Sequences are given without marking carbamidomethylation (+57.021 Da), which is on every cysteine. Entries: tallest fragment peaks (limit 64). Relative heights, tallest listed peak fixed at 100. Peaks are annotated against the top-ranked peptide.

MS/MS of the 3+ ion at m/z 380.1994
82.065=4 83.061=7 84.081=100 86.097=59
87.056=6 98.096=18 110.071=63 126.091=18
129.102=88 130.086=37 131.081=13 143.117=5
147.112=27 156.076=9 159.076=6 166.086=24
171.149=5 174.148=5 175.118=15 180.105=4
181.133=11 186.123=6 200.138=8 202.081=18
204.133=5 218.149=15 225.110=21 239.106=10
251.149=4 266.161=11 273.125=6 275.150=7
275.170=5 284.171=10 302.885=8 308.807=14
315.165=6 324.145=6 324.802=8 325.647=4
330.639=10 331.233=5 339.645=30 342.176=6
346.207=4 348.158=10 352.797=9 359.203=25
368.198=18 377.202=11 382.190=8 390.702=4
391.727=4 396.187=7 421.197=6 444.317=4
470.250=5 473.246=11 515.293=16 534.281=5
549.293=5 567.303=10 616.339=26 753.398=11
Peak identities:
147.112,y1 +K
284.171,y2 +H
470.250,y3 +W
567.303,y4 +P
126.091,b1 +[Delta:H(2)C(2)]-V
273.125,b2 +M[Oxidation]
129.102,y1-H2O
130.086,y1-NH3
266.161,y2-H2O
549.293,y4-H2O
368.198,y6-NH3²⁺
98.096,a1
421.197,PWH internal
84.081,K-NH3 immonium
110.071,H immonium
Top candidate: [Delta:H(2)C(2)]-VM[Oxidation]GGGKPWHK
Confidence in the match: 90%
Close rivals: ASNLHTGVPSR - 5%
The evidence is split between these peptides.
Error: +0.9 ppm | Matched intensity: 45% | From protein: Cysteine and glycine-rich protein 3 (Csrp3, P50462) | Species: Mus musculus | Measured neutral mass: 1137.576 Da | Order not fixed by the main ion series: G3-K6

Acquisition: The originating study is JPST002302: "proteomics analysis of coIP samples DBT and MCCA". Taxon: Mus musculus. Sample conditions: genotype: wild type; treatment: anti-MCCA antibody pull-down. Protease used: trypsin. Mass spectrometer Q Exactive, fragmentation HCD.